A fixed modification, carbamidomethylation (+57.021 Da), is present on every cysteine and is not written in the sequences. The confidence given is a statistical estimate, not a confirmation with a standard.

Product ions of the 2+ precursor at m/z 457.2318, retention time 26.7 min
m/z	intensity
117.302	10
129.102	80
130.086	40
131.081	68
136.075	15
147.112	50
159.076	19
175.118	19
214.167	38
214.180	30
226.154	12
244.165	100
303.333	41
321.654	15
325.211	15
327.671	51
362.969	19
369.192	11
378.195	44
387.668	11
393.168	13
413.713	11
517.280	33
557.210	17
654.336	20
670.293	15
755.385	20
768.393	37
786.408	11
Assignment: SATHCLPK (very high)
Modified residues: only the fixed ones; Calculated mass: 912.4487 Da; Cleavages seen: 7 of 7; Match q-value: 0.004; Order not fixed by the main ion series: none
Assigned peaks:
117.302	10	unassigned
129.102	80	y(1)-H2O+
130.086	40	y(1)-NH3+
131.081	68	a(2)+
136.075	15	unassigned
147.112	50	y(1)+
159.076	19	b(2)+
175.118	19	unassigned
214.167	38	unassigned
214.180	30	unassigned
226.154	12	y(2)-H2O+
244.165	100	y(2)+
303.333	41	unassigned
321.654	15	unassigned
325.211	15	unassigned
327.671	51	y(5)++
362.969	19	unassigned
369.192	11	y(6)-H2O++
378.195	44	y(6)++
387.668	11	unassigned
393.168	13	unassigned
413.713	11	y(7)++
517.280	33	y(4)+
557.210	17	b(5)+
654.336	20	y(5)+
670.293	15	b(6)+
755.385	20	y(6)+
768.393	37	unassigned
786.408	11	unassigned

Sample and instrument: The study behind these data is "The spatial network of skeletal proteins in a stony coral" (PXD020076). Material from Stylophora pistillata was analysed. Experimental condition: material: skeleton (cleaned skeletal powder); treatment: BS3 cross-linking; extract: EDTA-soluble skeletal organic matrix. The peptides result from digestion with trypsin. The peptides were measured on Q Exactive HF.